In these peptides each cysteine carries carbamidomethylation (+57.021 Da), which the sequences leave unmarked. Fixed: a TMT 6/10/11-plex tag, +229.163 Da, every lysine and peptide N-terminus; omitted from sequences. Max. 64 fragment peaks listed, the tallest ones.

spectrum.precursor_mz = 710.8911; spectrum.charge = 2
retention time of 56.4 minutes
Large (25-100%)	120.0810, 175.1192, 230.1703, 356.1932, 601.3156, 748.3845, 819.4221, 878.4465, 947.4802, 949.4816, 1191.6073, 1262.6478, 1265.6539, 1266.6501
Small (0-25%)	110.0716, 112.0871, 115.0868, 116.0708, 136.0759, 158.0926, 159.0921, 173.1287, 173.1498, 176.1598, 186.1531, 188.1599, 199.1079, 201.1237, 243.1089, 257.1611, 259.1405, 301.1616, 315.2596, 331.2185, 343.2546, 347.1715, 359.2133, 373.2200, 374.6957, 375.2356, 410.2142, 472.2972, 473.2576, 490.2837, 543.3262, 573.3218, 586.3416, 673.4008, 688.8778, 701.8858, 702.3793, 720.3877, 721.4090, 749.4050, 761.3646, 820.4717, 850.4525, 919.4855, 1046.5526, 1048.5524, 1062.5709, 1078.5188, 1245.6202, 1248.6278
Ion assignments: y(1) +R = 175.1192 | y(3) +TV = 375.2356 | y(6) +AQV = 673.4008 | y(7) +F = 820.4717 | y(9) +NQ = 1062.5709 | b(1) +E = 359.2133 | b(2) +N = 473.2576 | b(3) +Q = 601.3156 | b(4) +F = 748.3845 | b(5) +A = 819.4221 | b(6) +Q = 947.4802 | b(7) +V = 1046.5526 | y(1)-17 = 158.0926 | y(2)-17 = 257.1611 | a(1) = 331.2185 | a(3) = 573.3218 | a(4) = 720.3877 | a(6) = 919.4855 | precursor-18^2 = 701.8858 | precursor-17^2 = 702.3793 | int. QFA = 347.1715 | Imm-R-17 = 112.0871 | Imm-F = 120.0810 | cleaved tag = 230.1703
Ranking:
- ENQFAQVTVR, 99%
PTMs: only the fixed ones; Calculated monoisotopic mass: 1419.7673 Da; Error: +0.2 ppm; Share of listed intensity explained: 43%; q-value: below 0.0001; Precursor neutral mass: 1419.768 Da; Order not fixed by the main ion series: T8-V9

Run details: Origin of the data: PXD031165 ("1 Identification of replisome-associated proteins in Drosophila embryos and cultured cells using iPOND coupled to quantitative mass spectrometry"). Material from Drosophila melanogaster was analysed. The sample: extract: iPOND streptavidin pull-down of EdU-labelled nascent chromatin; multiplexed conditions: EdU pulse and thymidine chase replicates. Proteolysis was carried out with trypsin. These are HCD spectra.